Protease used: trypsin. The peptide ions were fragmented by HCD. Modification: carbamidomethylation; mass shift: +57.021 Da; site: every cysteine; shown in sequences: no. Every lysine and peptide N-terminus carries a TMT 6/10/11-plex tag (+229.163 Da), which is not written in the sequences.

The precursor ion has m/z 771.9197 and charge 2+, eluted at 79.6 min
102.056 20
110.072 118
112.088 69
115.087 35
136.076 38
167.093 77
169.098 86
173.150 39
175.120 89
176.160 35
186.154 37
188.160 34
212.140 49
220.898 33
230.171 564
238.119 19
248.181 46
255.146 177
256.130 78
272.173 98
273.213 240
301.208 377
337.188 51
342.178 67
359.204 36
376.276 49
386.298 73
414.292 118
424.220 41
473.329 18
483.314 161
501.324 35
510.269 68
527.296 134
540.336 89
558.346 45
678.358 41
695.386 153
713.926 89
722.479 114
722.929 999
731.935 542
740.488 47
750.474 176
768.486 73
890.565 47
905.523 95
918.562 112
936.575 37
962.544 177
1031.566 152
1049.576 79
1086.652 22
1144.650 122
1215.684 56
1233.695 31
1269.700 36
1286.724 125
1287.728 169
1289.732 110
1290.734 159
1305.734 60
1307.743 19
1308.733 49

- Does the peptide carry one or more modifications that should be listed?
  Yes, this peptide has phosphorylation on S3.

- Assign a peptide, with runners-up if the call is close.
  AIS[Phospho]GPLPAPASPR
Probability correct: 99%

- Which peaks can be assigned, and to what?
  175.12 = y1 +R; 272.17 = y2 +P; 359.20 = y3 +S; 527.30 = y5 +PA; 695.39 = y7 +PA; 905.52 = y9 +PL; 962.54 = y10 +G; 301.21 = b1 +A; 414.29 = b2 +I; 255.15 = y2-NH3; 342.18 = y3-NH3; 510.27 = y5-NH3; 678.36 = y7-NH3; 1031.57 = y11-H3PO4; 1144.65 = y12-H3PO4; 483.31 = b3-H3PO4; 540.34 = b4-H3PO4; 750.47 = b6-H3PO4; 918.56 = b8-H3PO4; 1086.65 = b10-H3PO4; 273.21 = a1; 386.30 = a2; 722.93 = precursor-H3PO4(2+); 169.10 = internal PA; 238.12 = internal PAS-H2O; 256.13 = internal PAS; 337.19 = internal PAPA; 424.22 = internal PAPAS; 112.09 = immonium R-NH3; 230.17 = intact tag

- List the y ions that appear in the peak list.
  y1, y2, y3, y5, y7, y9 and y10.

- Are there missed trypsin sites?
  Missed sites: 0.